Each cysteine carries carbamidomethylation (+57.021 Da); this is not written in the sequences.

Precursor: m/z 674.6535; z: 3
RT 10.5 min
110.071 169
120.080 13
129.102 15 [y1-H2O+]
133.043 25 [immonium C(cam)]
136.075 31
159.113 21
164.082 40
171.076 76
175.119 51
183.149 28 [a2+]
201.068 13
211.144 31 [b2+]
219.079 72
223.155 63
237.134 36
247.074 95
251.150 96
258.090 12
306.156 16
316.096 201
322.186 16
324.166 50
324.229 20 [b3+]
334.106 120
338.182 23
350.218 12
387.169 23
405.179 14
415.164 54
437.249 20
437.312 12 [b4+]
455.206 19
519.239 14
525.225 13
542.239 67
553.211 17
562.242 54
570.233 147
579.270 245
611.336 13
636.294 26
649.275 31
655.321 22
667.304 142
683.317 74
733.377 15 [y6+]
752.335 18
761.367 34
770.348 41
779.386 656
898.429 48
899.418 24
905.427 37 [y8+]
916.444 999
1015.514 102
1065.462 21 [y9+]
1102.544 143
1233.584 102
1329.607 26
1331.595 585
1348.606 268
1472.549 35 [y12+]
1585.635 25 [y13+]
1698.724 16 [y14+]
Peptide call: LPLLLSCCCGDDESVRK, 90%
Chemical formula: C82H140N24O29S3; Mass error: +0.3 ppm; Matched intensity: 5%; Bonds covered: 7 of 16; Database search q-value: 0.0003; Observed mass: 2020.939 Da; Order not fixed by the main ion series: L1-P2, S6-C8, G10-D11, D12-K17

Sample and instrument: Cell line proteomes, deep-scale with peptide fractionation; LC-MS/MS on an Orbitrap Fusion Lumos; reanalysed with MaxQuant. Cleaved with trypsin. Acquired on Orbitrap Fusion Lumos.